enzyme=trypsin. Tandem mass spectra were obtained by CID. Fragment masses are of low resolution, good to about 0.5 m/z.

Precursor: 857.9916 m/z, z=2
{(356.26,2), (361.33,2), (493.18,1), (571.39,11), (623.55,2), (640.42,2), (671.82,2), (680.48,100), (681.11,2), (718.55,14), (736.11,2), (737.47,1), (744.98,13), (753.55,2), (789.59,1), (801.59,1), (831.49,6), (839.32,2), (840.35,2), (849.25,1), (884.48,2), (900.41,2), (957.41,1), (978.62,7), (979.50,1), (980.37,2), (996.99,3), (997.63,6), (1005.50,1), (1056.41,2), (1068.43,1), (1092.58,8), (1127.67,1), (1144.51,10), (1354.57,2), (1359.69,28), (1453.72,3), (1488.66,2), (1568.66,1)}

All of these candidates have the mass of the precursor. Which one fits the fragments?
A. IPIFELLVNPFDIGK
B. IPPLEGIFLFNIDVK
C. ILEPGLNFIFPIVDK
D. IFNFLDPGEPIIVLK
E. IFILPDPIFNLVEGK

Result: C, ILEPGLNFIFPIVDK. Count the b and y ions that match: 2 for A, 6 for B, 20 for C, 2 for D and 4 for E.

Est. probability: 0.99
Annotation: 571.39 (y5+); 718.55 (y6+); 831.49 (y7+); 978.62 (y8+); 1092.58 (y9+); 1359.69 (y12+); 680.48 (y12++); 744.98 (y13++); 737.47 (b7+); 884.48 (b8+); 997.63 (b9+); 1144.51 (b10+); 1354.57 (b12+); 1453.72 (b13+); 736.11 (y13-H2O++)